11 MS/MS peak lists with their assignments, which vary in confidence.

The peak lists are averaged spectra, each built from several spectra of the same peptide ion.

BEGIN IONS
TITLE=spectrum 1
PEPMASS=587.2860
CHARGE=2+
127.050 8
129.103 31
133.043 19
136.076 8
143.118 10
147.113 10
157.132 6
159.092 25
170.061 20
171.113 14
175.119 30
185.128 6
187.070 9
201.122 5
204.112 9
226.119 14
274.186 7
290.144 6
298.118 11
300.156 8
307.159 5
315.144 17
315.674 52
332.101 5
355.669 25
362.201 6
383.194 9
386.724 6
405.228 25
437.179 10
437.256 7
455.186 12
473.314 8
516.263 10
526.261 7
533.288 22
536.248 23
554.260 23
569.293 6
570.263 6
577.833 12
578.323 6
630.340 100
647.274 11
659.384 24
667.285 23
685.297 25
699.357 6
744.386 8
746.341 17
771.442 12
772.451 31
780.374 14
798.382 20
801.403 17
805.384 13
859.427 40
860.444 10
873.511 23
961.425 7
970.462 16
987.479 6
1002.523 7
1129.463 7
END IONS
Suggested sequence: WQIVN[Deamidated]QNDR - 0.55; or WQIVNQN[Deamidated]DR - 0.40
From protein: Aldose 1-epimerase (galM, P0A9C3) | Taxon: Escherichia coli
Fragment assignments for the first candidate:
175.119 → y1 +R
290.144 → y2 +D
647.274 → y5 +N[Deamidated]QN
746.341 → y6 +V
859.427 → y7 +I
987.479 → y8 +Q
315.144 → b2 +WQ
970.462 → y8-NH3
298.118 → b2-NH3
159.092 → immonium W
860.444 → y7 M+1

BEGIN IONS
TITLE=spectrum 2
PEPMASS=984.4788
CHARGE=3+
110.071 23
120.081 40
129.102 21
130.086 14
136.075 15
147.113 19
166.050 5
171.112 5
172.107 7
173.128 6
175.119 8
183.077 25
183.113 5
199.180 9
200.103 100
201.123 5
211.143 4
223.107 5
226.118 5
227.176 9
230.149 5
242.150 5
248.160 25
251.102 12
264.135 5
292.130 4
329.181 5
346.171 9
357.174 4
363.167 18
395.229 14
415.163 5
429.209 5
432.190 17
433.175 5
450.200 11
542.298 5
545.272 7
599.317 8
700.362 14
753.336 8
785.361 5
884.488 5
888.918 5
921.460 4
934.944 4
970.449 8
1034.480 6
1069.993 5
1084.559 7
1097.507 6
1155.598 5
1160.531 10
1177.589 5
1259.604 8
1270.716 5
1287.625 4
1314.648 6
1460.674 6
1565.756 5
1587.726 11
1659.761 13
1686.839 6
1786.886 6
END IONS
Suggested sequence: AQYSIAGMTSGVVVGTDHAAEAITGFFTK + a sodium ion in place of a proton (+21.982 Da) (site open) - 0.99
From protein: NH(3)-dependent NAD(+) synthetase (nadE, P18843) | Taxon: Escherichia coli
Fragment assignments:
147.113 → y1 +K
248.160 → y2 +T
395.229 → y3 +F
542.298 → y4 +F
599.317 → y5 +G
700.362 → y6 +T
884.488 → y8 +AI
1084.559 → y10 +AE
1155.598 → y11 +A
1587.726 → y15
1686.839 → y16 +V
200.103 → b2 +AQ
363.167 → b3 +Y
450.200 → b4 +S
1659.761 → b17
1034.480 → b21++
1069.993 → b22++ +A
129.102 → y1-H2O
130.086 → y1-NH3
230.149 → y2-H2O
785.361 → y15-H2O++
183.077 → b2-NH3
432.190 → b4-H2O
433.175 → b4-NH3
545.272 → b5-H2O
172.107 → a2
173.128 → SI-CO internal
183.113 → SI-H2O internal
201.123 → SI internal
223.107 → YS-CO internal
242.150 → IAG internal
251.102 → YS internal
264.135 → QY-CO internal
292.130 → QY internal
329.181 → SIAG internal
110.071 → immonium H
120.081 → immonium F
136.075 → immonium Y

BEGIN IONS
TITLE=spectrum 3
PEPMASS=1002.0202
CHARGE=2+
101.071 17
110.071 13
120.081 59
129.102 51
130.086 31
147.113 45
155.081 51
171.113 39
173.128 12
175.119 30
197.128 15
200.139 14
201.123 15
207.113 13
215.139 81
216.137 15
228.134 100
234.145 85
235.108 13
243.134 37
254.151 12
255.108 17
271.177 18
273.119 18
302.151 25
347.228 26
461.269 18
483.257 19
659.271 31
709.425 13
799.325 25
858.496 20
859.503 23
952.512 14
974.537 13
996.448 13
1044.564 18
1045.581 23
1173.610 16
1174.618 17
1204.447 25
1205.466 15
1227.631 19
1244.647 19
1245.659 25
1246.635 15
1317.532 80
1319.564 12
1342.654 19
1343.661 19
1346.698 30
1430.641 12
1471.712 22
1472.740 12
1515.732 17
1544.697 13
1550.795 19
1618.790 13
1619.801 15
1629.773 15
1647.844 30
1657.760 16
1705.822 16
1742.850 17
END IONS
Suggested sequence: ELLPGF[Deamidated]TAEADQLELLSR - 0.99
Mods: deamidation on F6 | Monoisotopic mass: 2002.0259 Da | Intensity explained: 28% | From protein: Probable ketoamine kinase YniA (yniA, P77739) | Taxon: Escherichia coli
Fragment assignments:
175.119 → y1 +R
858.496 → y7
1044.564 → y9 +AD
1173.610 → y10 +E
1244.647 → y11 +A
1550.795 → y14 +GF[Deamidated]T
1647.844 → y15 +P
243.134 → b2 +EL
1515.732 → b14
1227.631 → y11-NH3
215.139 → a2
101.071 → immonium Q
120.081 → immonium F
1045.581 → y9 M+1
1174.618 → y10 M+1
1245.659 → y11 M+1

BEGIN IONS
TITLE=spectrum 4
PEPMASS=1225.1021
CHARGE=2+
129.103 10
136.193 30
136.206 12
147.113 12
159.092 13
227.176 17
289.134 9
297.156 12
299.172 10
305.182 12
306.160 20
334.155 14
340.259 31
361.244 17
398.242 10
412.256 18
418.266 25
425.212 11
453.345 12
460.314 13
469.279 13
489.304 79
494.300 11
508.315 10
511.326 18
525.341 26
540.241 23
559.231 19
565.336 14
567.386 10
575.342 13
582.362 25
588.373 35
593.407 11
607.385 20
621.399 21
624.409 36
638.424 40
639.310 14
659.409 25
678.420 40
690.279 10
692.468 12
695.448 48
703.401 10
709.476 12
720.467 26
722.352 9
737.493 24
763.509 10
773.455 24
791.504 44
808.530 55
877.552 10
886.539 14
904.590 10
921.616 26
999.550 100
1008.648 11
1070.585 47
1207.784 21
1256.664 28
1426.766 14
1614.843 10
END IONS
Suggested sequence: WFAGNMQSTGLWAPAQQDVTIK - 0.99
Mods: none | Monoisotopic mass: 2448.1896 Da | Intensity explained: 30%
Fragment assignments:
147.113 → y1 +K
361.244 → y3 +TI
460.314 → y4 +V
575.342 → y5 +D
703.401 → y6 +Q
999.550 → y9 +PAQ
1070.585 → y10 +A
1256.664 → y11 +W
1426.766 → y13 +GL
1614.843 → y15 +ST
334.155 → b2 +WF
129.103 → y1-H2O
559.231 → b5-NH3
690.279 → b6-NH3
306.160 → a2
297.156 → PAQ internal
425.212 → PAQQ internal
540.241 → PAQQD internal
639.310 → PAQQDV internal
159.092 → immonium W

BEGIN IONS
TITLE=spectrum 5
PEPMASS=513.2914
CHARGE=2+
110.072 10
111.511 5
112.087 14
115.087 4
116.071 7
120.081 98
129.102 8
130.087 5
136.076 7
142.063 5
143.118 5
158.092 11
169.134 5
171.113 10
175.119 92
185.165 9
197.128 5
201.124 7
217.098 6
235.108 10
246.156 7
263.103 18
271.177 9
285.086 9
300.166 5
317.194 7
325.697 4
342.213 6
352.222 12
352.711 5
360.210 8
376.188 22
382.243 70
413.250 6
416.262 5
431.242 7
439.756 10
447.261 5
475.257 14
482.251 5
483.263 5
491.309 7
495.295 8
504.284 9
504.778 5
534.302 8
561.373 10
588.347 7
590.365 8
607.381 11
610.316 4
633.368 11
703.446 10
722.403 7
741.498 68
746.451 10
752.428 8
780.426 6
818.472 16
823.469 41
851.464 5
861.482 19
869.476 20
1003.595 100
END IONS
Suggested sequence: FDLVLVAAR, carrying a sodium ion in place of a proton (+21.982 Da) at an undetermined site - 0.99
From protein: DNA-directed RNA polymerase subunit omega (rpoZ, P0A800) | Taxon: Escherichia coli
Fragment assignments:
175.119 → y1 +R
246.156 → y2 +A
317.194 → y3 +A
416.262 → y4 +V
741.498 → y7 +LVL
439.756 → y8++ +D[Cation:Na]
285.086 → b2 +FD[Cation:Na]
610.316 → b5 +LVL
780.426 → b7 +VA
851.464 → b8 +A
158.092 → y1-NH3
300.166 → y3-NH3
861.482 → y8-NH3
431.242 → y8-NH3++
752.428 → a7
823.469 → a8
504.284 → prec-H2O++
504.778 → prec-NH3++
112.087 → immonium R-NH3
120.081 → immonium F

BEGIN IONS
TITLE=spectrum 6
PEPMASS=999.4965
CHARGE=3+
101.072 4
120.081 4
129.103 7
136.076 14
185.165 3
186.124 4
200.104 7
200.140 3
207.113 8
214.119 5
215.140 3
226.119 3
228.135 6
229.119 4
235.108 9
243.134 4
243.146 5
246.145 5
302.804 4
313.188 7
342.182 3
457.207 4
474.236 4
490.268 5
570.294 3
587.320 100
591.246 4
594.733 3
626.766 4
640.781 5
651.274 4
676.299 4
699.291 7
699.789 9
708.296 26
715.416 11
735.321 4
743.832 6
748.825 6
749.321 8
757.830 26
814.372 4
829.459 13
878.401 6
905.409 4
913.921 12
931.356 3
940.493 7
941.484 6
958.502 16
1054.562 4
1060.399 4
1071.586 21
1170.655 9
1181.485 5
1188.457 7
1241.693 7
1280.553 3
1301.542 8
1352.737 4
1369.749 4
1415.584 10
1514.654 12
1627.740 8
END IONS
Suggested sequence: YATDDNNHEGALNVIQAVLENKPPFNL - 0.99
Mods: none | Monoisotopic mass: 2995.4676 Da | Intensity explained: 87%
Fragment assignments:
246.145 → y2 +NL
490.268 → y4 +PF
587.320 → y5 +P
715.416 → y6 +K
829.459 → y7 +N
958.502 → y8 +E
1071.586 → y9 +L
1170.655 → y10 +V
1241.693 → y11 +A
1369.749 → y12 +Q
235.108 → b2 +YA
931.356 → b8
1060.399 → b9 +E
1188.457 → b11 +GA
594.733 → b11++
1301.542 → b12 +L
651.274 → b12++
1415.584 → b13 +N
708.296 → b13++
1514.654 → b14 +V
757.830 → b14++
1627.740 → b15 +I
814.372 → b15++
878.401 → b16++ +Q
913.921 → b17++ +A
228.135 → y2-H2O
229.119 → y2-NH3
570.294 → y5-NH3
940.493 → y8-H2O
1054.562 → y9-NH3
699.291 → b13-H2O++
699.789 → b13-NH3++
748.825 → b14-H2O++
749.321 → b14-NH3++
905.409 → b17-NH3++
207.113 → a2
186.124 → NV-CO internal
200.104 → QA internal
214.119 → NV internal
215.140 → LE-CO internal
243.134 → LE internal
243.146 → NK internal
313.188 → IQA internal
342.182 → PPF internal
101.072 → immonium Q
120.081 → immonium F
136.076 → immonium Y
941.484 → y8-H2O M+1

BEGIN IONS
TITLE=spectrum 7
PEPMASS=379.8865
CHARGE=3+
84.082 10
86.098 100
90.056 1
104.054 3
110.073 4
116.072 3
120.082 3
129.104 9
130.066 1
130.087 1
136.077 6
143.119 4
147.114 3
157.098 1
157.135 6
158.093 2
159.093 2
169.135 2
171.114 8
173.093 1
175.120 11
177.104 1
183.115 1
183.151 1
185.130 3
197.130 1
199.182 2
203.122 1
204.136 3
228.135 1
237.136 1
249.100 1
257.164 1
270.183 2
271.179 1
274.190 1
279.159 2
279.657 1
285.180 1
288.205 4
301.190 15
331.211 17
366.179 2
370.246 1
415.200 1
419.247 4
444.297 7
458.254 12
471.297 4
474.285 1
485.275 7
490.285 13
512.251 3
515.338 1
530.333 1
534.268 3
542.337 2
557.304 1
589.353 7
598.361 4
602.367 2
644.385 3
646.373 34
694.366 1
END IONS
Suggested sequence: YKLMSALGVR - 0.99
Mods: none | Monoisotopic mass: 1136.6376 Da | Intensity explained: 54% | From protein: DNA translocase FtsK (ftsK, P46889) | Taxon: Escherichia coli
Fragment assignments:
175.120 → y1 +R
274.190 → y2 +V
331.211 → y3 +G
444.297 → y4 +L
515.338 → y5 +A
602.367 → y6 +S
694.366 → b6
158.093 → y1-NH3
257.164 → y2-NH3
129.104 → GV-CO internal
143.119 → LG-CO internal
157.098 → GV internal
157.135 → AL-CO internal
171.114 → LG internal
185.130 → AL internal
270.183 → LGV internal
84.082 → immonium K-NH3
86.098 → immonium L/I
104.054 → immonium M
136.077 → immonium Y

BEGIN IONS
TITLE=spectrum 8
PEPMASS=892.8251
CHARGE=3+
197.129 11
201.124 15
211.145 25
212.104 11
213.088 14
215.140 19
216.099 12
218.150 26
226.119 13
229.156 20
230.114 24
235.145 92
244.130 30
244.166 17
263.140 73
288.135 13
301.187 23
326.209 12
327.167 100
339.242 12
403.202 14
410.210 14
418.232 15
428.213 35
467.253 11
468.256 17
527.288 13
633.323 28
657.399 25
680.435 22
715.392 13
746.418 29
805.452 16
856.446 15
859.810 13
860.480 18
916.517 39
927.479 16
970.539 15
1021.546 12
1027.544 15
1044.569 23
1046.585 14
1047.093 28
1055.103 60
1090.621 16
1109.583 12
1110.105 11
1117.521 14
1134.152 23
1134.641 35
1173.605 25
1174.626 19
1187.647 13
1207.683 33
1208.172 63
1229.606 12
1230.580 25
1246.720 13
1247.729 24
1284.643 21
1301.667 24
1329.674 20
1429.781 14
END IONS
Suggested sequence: VYFSAPLKDILKQEQGLLSQAEAK - 0.99
Mods: none | Monoisotopic mass: 2675.4534 Da | Intensity explained: 65%
Fragment assignments:
218.150 → y2 +AK
418.232 → y4 +AE
633.323 → y6 +SQ
746.418 → y7 +L
916.517 → y9 +GL
1044.569 → y10 +Q
1173.605 → y11 +E
1301.667 → y12 +Q
1429.781 → y13 +K
715.392 → y13++
1055.103 → y19++
1090.621 → y20++ +A
1134.152 → y21++ +S
1207.683 → y22++ +F
805.452 → y22+++
859.810 → y23+++ +Y
263.140 → b2 +VY
410.210 → b3 +F
1021.546 → b9
1134.641 → b10 +I
1247.729 → b11 +L
201.124 → y2-NH3
1027.544 → y10-NH3
1284.643 → y12-NH3
1046.585 → y19-NH3++
235.145 → a2
211.145 → PL internal
216.099 → SQ internal
244.130 → KD internal
339.242 → PLK internal
403.202 → FSAP internal
428.213 → EQGL internal
680.435 → PLKDIL internal
1047.093 → y19-NH3++ M+1
1174.626 → y11 M+1
1208.172 → y22++ M+1

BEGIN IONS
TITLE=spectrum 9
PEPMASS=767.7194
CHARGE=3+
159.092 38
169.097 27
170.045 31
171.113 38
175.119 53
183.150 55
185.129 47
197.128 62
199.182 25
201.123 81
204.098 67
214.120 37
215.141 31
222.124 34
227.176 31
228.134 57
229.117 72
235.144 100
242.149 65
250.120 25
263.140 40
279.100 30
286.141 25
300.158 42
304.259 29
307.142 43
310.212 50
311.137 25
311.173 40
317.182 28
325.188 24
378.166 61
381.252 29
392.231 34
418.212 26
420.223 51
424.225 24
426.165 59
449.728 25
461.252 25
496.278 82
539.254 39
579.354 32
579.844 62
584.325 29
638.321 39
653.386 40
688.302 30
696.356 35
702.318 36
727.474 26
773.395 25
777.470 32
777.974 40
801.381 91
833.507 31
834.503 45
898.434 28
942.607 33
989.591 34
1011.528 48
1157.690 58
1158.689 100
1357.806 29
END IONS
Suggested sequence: YVDYFLPIVADAEAGFGGVLNA - 0.90
Mods: none | Monoisotopic mass: 2300.1365 Da | Intensity explained: 20% | From protein: Isocitrate lyase (aceA, P0A9G6) | Taxon: Escherichia coli
Fragment assignments:
204.098 → y2 +NA
317.182 → y3 +L
263.140 → b2 +YV
378.166 → b3 +D
688.302 → b5 +YF
801.381 → b6 +L
898.434 → b7 +P
1011.528 → b8 +I
300.158 → y3-NH3
235.144 → a2
773.395 → a6

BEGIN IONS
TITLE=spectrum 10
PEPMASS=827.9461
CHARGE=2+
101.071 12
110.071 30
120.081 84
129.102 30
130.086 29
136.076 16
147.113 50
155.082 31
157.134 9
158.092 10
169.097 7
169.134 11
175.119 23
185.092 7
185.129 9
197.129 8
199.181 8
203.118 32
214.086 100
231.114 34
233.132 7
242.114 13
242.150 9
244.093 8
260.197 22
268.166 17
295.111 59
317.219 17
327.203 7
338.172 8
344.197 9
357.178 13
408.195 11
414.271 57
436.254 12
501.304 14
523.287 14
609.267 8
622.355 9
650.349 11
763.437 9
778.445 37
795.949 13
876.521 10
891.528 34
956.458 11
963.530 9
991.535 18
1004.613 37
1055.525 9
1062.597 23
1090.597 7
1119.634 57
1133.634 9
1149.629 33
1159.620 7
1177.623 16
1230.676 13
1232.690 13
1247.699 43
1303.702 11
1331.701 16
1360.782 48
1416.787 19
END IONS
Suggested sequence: FM[Oxidation]LQDLLGVVSPGLK with a sodium ion in place of a proton (+21.982 Da) (unlocalised) - 0.99
From protein: Peptide transporter CstA (cstA, P15078) | Taxon: Escherichia coli
Fragment assignments:
147.113 → y1 +K
260.197 → y2 +L
317.219 → y3 +G
414.271 → y4 +P
501.304 → y5 +S
1119.634 → y11
1247.699 → y12 +Q
1360.782 → y13 +L
295.111 → b2 +FM[Oxidation]
408.195 → b3 +L
956.458 → b8
1055.525 → b9 +V
129.102 → y1-H2O
130.086 → y1-NH3
1230.676 → y12-NH3
231.114 → b2-CH4SO
344.197 → b3-CH4SO
609.267 → b5-CH4SO
991.535 → b9-CH4SO
1090.597 → b10-CH4SO
1177.623 → b11-CH4SO
1331.701 → b13-CH4SO
795.949 → prec-CH4SO++
242.114 → SPG internal
268.166 → PGL internal
101.071 → immonium Q
120.081 → immonium F

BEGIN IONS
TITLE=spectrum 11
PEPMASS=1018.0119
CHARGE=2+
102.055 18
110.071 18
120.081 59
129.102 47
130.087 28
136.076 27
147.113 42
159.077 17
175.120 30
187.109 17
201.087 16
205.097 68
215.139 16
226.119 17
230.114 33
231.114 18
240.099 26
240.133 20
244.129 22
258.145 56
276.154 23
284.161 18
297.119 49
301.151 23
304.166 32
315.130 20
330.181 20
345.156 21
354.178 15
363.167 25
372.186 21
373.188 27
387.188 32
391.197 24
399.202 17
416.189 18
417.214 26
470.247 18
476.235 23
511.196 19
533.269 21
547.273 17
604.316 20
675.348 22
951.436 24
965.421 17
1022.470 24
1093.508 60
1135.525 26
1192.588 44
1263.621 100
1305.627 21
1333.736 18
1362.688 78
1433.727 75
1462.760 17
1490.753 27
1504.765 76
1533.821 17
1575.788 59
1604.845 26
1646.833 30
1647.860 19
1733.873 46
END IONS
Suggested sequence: KPEEMAKQRSVFAEGAEK - 0.75
Fragment assignments:
147.113 → y1 +K
276.154 → y2 +E
533.269 → y5 +EGA
604.316 → y6 +A
547.273 → y10++
675.348 → y12++ +KQ
129.102 → y1-H2O
130.087 → y1-NH3
258.145 → y2-H2O
387.188 → y4-NH3
1533.821 → y14-H2O
102.055 → immonium E
120.081 → immonium F

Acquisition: The biological source of the sample is Escherichia coli. Fragmentation = HCD.